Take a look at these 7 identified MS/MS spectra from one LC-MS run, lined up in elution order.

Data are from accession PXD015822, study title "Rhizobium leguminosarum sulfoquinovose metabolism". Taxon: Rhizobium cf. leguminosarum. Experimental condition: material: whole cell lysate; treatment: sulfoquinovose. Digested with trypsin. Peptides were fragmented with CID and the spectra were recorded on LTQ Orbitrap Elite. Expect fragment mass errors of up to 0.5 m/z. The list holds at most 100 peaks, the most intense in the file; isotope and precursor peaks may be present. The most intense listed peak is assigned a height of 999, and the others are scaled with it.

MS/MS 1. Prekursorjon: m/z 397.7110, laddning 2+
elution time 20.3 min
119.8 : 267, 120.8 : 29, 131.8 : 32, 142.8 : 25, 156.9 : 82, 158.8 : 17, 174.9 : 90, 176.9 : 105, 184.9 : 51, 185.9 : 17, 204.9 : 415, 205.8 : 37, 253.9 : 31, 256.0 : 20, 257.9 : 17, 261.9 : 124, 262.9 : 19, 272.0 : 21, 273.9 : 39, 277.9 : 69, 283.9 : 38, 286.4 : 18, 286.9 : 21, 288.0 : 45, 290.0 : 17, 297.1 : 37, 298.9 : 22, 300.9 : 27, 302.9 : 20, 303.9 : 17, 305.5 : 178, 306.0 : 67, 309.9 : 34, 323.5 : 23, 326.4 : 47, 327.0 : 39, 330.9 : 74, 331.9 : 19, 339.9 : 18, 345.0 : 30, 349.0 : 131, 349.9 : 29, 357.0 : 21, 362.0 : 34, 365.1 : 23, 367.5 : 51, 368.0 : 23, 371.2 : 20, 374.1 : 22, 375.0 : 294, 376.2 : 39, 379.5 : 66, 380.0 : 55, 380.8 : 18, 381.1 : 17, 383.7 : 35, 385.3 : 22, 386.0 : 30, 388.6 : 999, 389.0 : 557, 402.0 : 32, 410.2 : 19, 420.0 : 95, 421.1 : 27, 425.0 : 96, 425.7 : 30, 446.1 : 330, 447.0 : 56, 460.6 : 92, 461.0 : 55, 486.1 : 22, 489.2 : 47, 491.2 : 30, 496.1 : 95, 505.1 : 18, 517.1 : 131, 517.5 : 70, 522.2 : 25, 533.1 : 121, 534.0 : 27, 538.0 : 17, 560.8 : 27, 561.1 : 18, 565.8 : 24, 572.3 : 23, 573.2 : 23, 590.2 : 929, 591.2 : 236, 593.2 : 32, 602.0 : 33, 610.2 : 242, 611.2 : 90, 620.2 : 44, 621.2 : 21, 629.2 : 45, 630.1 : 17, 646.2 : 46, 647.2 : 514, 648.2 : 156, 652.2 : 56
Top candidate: FGGSATVR
Confidence: 98%
Cleavages seen: 7 of 7
Measured neutral mass: 793.407 Da
Assigned peaks: y1-H2O 156.9, y1 174.9, a2 176.9, b2 204.9, y2-H2O 256.0, b3 261.9, y2 273.9, b4 349.0, y3 375.0, y3 13C 376.2, precursor-H2O(2+) 388.6, b5-H2O 402.0, b5 420.0, b5 13C 421.1, y4 446.1, y4 13C 447.0, y5 533.1, y5 13C 534.0, y6-NH3 573.2, y6 590.2, y6 13C 591.2, b7 620.2, b7 13C 621.2, y7-H2O 629.2, y7-H2O 13C 630.1, y7 647.2, y7 13C 648.2

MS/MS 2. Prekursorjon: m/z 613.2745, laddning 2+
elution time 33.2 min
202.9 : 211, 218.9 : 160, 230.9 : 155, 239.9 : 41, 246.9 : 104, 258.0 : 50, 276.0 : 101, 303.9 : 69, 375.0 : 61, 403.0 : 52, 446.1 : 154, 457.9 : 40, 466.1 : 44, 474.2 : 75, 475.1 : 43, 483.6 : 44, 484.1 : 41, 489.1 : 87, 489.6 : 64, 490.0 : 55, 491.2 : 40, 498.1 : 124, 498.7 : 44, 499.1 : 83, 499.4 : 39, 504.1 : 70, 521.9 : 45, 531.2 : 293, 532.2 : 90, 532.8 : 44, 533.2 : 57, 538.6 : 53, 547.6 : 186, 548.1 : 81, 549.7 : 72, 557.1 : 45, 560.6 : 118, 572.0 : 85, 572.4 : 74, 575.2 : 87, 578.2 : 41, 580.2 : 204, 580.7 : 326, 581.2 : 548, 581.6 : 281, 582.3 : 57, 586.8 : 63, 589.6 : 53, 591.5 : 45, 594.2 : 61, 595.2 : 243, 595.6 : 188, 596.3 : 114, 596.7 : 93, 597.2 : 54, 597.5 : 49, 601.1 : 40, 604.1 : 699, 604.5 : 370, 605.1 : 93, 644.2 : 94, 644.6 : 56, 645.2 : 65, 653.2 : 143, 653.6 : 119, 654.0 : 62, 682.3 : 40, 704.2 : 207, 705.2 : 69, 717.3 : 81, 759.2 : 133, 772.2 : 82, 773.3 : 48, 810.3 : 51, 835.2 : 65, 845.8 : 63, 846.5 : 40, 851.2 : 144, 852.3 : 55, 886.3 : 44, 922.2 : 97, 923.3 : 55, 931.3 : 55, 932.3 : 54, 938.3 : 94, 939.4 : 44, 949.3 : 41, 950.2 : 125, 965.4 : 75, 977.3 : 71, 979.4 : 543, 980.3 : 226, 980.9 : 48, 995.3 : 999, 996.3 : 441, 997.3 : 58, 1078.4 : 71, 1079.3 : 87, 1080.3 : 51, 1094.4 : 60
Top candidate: MVGSM(ox)EEAVEK
Confidence: 95%
Cleavages seen: 8 of 10
Measured neutral mass: 1224.534 Da
Assigned peaks: b2 230.9, y2-H2O 258.0, y2 276.0, y4 446.1, y9(2+) 498.1, b5-H2O 504.1, y10(2+) 547.6, y5 575.2, precursor-H2O(2+) 604.1, y6 704.2, y6 13C 705.2, y7 or b8 851.2, y8 938.3, y8 13C 939.4, b9 950.2, y9-H2O 977.3, y9 995.3, y9 13C 996.3, b10 1079.3, b10 13C 1080.3, y10 1094.4

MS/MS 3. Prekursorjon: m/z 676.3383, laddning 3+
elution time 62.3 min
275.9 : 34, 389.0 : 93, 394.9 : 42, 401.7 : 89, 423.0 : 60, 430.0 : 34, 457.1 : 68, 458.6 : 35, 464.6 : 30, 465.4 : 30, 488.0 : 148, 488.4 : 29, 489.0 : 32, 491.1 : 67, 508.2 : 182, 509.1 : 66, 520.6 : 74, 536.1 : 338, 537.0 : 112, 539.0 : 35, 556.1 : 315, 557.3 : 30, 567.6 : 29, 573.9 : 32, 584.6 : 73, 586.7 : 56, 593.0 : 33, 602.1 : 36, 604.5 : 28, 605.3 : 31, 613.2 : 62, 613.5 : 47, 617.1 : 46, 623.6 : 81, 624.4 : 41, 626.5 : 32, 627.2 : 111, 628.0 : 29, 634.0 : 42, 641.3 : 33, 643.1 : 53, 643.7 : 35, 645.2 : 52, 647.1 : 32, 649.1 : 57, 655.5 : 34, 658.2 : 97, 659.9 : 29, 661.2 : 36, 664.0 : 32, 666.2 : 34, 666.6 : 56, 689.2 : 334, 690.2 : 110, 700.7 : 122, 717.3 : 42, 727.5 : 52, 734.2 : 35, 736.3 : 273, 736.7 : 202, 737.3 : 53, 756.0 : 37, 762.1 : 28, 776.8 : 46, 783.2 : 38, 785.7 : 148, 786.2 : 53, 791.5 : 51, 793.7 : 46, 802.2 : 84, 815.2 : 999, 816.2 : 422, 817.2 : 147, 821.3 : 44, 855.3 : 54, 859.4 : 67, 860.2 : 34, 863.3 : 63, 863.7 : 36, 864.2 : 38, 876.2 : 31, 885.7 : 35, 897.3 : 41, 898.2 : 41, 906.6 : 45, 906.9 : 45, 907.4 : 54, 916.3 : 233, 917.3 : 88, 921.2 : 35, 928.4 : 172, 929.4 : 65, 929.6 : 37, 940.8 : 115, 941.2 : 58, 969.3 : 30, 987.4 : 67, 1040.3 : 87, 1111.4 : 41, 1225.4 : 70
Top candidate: GAEQAVADINAAGGIN(deam)GEQIK
Confidence: 95%
Cleavages seen: 11 of 20
Measured neutral mass: 2025.993 Da
Assigned peaks: y7(2+) 401.7, b5 457.1, b6 or b12(2+) 556.1, y12(2+) 586.7, b7 627.2, b7 13C 628.0, y6 689.2, y6 13C 690.2, y14(2+) 700.7, y15(2+) 736.3, y16(2+) 785.7, y7 802.2, y17(2+) 821.3, b9 855.3, y8 859.4, y8 13C 860.2, y9 916.3, y9 13C 917.3, b20(2+) or y19-H2O(2+) 940.8, b10 969.3, y10 987.4, b11 1040.3, b12 1111.4, b14 1225.4

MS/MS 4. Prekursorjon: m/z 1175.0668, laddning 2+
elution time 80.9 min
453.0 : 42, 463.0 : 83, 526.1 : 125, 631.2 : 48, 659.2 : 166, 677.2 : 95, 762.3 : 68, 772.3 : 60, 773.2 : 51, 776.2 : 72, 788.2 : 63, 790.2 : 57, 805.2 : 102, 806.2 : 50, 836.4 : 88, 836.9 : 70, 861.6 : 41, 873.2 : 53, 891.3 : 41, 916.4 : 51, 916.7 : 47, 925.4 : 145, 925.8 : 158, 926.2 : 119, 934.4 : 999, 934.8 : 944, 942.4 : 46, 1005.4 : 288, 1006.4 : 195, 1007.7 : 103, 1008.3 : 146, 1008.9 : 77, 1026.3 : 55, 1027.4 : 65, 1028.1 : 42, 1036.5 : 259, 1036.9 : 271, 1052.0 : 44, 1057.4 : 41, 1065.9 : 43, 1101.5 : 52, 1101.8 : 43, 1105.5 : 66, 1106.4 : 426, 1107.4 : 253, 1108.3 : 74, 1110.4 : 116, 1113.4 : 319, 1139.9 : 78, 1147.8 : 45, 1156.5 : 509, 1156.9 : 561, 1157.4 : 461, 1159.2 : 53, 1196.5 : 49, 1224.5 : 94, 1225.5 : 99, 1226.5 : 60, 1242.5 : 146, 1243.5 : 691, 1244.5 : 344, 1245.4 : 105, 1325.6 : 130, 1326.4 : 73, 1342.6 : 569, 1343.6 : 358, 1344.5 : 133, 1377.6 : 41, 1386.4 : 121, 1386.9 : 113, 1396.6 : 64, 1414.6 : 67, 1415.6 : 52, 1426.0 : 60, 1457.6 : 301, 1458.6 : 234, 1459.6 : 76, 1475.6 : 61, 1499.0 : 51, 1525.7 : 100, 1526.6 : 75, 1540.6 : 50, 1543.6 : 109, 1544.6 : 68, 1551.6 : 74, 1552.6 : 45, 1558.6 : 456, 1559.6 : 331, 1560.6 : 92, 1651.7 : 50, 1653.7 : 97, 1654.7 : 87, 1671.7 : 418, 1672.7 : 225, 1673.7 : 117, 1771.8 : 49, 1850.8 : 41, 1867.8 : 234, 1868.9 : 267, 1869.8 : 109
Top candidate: EFGFPVLTDVHTAEQC(cam)AEVAK isolated at M+1
Confidence: 99%
Cleavages seen: 11 of 20
Measured neutral mass: 2348.119 Da (M+1 peak)
Assigned peaks: b4-H2O 463.0, b6-H2O or y6-H2O 659.2, y6 or b6 677.2, a7 762.3, b7-H2O 772.3, y7-NH3 788.2, b7 790.2, y7 805.2, y7 13C 806.2, y15(2+) or b15(2+) 836.4, b8 891.3, y17-H2O(2+) 925.4, y8 934.4, y17(2+) 934.8, y9 1005.4, b9 1006.4, y19(2+) 1036.5, b10 1105.5, y10 1106.4, y10 13C 1107.4, b11-H2O 1224.5, y11-H2O 1225.5, b11 1242.5, y11 1243.5, y11 13C 1244.5, b12-H2O or y12-NH3 1325.6, y12 1342.6, b13-H2O 1396.6, b13 1414.6, b13 13C 1415.6, y13 1457.6, y13 13C 1458.6, b14-H2O 1525.7, b14-H2O 13C 1526.6, y14-H2O 1540.6, b14 1543.6, b14 13C 1544.6, y14 1558.6, y14 13C 1559.6, b15-H2O or y15-H2O 1653.7, y15 1671.7, y15 13C 1672.7, y17-NH3 1850.8, y17 1867.8, y17 13C 1868.9

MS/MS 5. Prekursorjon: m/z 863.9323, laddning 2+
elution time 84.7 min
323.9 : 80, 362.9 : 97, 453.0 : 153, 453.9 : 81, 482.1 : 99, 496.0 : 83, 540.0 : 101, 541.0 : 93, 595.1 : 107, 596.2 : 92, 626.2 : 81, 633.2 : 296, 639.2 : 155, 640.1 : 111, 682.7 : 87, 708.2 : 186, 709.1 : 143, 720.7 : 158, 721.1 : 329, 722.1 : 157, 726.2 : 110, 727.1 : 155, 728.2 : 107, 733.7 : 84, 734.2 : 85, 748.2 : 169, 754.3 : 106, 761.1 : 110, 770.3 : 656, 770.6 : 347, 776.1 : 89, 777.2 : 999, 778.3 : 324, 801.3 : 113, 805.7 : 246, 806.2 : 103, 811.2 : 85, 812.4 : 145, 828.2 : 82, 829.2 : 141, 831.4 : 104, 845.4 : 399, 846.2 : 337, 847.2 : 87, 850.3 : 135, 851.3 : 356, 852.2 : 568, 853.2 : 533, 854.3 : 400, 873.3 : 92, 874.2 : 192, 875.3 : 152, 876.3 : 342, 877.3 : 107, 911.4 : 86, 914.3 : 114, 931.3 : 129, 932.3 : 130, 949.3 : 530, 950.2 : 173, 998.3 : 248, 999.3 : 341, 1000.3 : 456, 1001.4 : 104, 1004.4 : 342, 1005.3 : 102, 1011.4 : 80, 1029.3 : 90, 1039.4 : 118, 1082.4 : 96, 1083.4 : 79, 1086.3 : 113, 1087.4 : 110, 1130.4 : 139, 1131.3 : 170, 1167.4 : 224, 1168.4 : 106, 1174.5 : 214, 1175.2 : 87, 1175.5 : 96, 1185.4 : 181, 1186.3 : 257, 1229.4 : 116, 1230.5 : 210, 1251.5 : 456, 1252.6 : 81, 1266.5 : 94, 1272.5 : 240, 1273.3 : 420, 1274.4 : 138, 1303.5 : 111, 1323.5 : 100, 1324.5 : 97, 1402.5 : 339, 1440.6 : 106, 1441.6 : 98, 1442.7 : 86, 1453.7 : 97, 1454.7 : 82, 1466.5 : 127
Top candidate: C(cam)VYEGLQVPFDTGLK isolated at M+1
Confidence: 99%
Cleavages seen: 5 of 14
Measured neutral mass: 1725.850 Da (M+1 peak)
Assigned peaks: y7 777.2, y7 13C 778.3, b7 850.3, y8 876.3, y8 13C 877.3, b8-H2O 931.3, b8-NH3 932.3, b8 949.3, b8 13C 950.2, y9 1004.4, y9 13C 1005.3, b9-NH3 1029.3, y11 1174.5, y12 1303.5, b13 or y13 1466.5

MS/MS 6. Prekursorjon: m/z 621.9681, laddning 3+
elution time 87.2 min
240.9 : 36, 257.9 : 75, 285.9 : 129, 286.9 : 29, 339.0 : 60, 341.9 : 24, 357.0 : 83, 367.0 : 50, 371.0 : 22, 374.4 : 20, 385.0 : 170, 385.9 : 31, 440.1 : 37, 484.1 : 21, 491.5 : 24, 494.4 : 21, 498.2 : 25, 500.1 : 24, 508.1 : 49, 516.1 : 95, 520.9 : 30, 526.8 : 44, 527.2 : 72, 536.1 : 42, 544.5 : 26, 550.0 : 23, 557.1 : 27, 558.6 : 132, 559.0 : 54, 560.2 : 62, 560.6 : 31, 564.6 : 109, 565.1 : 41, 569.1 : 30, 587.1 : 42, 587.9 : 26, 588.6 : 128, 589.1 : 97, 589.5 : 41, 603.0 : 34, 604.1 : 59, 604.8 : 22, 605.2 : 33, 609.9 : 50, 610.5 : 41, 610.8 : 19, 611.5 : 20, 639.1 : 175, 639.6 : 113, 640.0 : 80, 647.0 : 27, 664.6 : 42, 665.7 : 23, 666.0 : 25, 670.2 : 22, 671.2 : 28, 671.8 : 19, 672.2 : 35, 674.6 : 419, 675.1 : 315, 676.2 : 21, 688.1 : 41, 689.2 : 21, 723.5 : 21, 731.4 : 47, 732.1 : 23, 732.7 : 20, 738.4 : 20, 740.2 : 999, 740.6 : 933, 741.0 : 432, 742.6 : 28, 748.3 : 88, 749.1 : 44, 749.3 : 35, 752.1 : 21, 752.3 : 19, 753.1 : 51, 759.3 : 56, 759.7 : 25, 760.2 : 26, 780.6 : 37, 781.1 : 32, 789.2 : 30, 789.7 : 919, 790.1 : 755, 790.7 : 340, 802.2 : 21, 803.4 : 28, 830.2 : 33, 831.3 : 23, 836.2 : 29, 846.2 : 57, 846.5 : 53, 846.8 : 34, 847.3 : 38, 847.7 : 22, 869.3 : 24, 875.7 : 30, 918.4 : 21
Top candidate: N(deam)GLVMATGHFSPDFLEK
Confidence: 98%
Cleavages seen: 8 of 16
Measured neutral mass: 1862.882 Da
Assigned peaks: b3 285.9, a4 357.0, b4 385.0, b4 13C 385.9, b5 516.1, y4 536.1, b11(2+) 558.6, y15(3+) 564.6, b6 587.1, y10(2+) 588.6, y11(2+) 639.1, y12(2+) 674.6, b7 688.1, b7 13C 689.2, y13(2+) 740.2, y6 748.3, y6 13C 749.1, y14(2+) 789.7

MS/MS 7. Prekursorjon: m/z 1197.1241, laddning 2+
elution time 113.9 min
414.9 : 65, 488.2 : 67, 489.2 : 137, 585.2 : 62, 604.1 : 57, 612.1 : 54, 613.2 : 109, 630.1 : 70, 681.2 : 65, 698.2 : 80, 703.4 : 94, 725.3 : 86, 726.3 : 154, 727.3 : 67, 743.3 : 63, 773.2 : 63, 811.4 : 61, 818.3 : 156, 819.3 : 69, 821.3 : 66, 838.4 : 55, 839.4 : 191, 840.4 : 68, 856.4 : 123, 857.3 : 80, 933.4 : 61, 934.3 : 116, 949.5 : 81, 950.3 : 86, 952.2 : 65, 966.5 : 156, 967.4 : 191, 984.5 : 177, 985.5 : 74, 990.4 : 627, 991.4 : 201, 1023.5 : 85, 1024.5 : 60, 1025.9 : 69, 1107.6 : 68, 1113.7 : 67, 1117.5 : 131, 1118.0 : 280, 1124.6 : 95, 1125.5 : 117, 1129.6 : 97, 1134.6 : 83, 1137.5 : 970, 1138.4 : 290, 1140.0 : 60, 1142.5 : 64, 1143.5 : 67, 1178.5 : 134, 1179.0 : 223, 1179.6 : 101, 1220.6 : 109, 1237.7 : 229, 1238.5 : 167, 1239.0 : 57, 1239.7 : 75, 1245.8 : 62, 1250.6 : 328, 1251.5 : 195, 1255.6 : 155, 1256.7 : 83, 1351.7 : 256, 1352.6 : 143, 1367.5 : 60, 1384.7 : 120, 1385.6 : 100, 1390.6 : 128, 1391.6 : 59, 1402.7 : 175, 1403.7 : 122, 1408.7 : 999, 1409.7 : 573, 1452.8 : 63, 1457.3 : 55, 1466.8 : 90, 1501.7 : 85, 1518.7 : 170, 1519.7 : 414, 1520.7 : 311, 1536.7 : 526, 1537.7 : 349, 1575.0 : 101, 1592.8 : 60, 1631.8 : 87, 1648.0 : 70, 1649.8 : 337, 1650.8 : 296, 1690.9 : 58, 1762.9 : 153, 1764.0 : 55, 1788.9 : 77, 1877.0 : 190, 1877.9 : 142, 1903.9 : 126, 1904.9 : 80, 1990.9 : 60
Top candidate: TGPFLNLIQGTIFGDDVDGTIAK isolated at M+1
Confidence: 99%
Cleavages seen: 15 of 22
Measured neutral mass: 2392.234 Da (M+1 peak)
Assigned peaks: a5 488.2, y5 489.2, b6-NH3 613.2, y7 703.4, b7-H2O 725.3, b7-NH3 726.3, b7-NH3 13C 727.3, b7 743.3, y8 818.3, y8 13C 819.3, b8-H2O 838.4, b8-NH3 839.4, b8-NH3 13C 840.4, b8 856.4, b8 13C 857.3, y9 933.4, b9-H2O 966.5, b9-NH3 967.4, b9 984.5, b9 13C 985.5, y10 990.4, y10 13C 991.4, b10-H2O 1023.5, y21(2+) 1118.0, b11-H2O 1124.6, b11-NH3 1125.5, y11 1137.5, y11 13C 1138.4, b11 1142.5, b12-H2O 1237.7, b12-H2O 13C 1238.5, y12 1250.6, y12 13C 1251.5, b12 1255.6, b12 13C 1256.7, y13 1351.7, y13 13C 1352.6, b13-H2O 1384.7, b13-H2O 13C 1385.6, y14-H2O 1390.6, b13 1402.7, b13 13C 1403.7, y14 1408.7, y14 13C 1409.7, y15-H2O 1518.7, y15-NH3 1519.7, y15-NH3 13C 1520.7, y15 1536.7, y15 13C 1537.7, y16-H2O 1631.8, y16 1649.8, y16 13C 1650.8, y17 1762.9, y17 13C 1764.0, b17 1788.9, y18 1877.0, y18 13C 1877.9, b18 1903.9, b18 13C 1904.9